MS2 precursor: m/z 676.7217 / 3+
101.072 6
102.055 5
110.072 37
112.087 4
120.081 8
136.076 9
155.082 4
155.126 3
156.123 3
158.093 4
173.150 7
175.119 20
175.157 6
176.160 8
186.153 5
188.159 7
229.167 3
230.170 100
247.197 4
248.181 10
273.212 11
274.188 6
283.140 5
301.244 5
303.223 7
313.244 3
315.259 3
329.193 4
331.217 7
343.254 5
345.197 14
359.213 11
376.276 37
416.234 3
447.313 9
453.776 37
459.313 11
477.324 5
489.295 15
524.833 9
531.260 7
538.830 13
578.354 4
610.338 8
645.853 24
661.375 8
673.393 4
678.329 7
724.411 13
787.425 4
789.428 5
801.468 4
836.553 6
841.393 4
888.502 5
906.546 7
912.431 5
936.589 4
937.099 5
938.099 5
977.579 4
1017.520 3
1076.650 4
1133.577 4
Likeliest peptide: [TMT6plex]-K[TMT6plex]FGDAVVQSDM[Oxidation]K[TMT6plex] - probable, 90%
Monoisotopic mass: 2027.1330 Da; Share of listed intensity explained: 42%; Bonds covered: 4 of 11; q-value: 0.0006
Peak labels:
intact tag 230.170
b4++ 453.776
y1+ 376.276
b5++ 489.295
b6++ 538.830
y2-CH4SO+ 459.313
imm(F) 120.081
y4-CH4SO+ 661.375
b4+ 906.546
imm(Q) 101.072
y6-CH4SO+ 888.502
y5-CH4SO+ 789.428
b5+ 977.579
b6+ 1076.650

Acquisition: The biological source of the sample is Mus musculus. Experimental condition: material: skeletal muscle. Proteins were proteolysed with trypsin. Acquired on Q Exactive HF.